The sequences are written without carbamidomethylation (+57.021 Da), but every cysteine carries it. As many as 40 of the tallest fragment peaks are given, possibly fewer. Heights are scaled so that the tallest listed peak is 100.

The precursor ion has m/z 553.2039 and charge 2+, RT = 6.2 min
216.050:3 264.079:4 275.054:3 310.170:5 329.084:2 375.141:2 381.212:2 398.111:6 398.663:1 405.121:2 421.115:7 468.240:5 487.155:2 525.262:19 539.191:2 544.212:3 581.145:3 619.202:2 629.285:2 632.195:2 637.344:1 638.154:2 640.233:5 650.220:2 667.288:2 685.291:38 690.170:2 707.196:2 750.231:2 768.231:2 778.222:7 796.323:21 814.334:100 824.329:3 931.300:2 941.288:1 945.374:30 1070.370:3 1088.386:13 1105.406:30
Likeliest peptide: CMECGSAYK (confidence 0.99)
PTMs: only the fixed ones; Chemical formula: C43H68N12O16S3; Calculated mass: 1104.4038 Da; Error: -9.6 ppm; Bonds covered: 7 of 8
Peak identities:
a2	264.079
y2	310.170
y3	381.212
y7-18^2	398.663
b3	421.115
y4	468.240
y5	525.262
b4	581.145
y6-18	667.288
y6	685.291
b6-18	707.196
b7-18	778.222
y7-18	796.323
y7	814.334
b8-18	941.288
y8	945.374
precursor	1105.406

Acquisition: Derived from Periconia digitata. Sample conditions: strain: Y3 (CNCM I-4278); material: mycelium. The digest was prepared with trypsin. Mass spectrometer used: timsTOF Pro.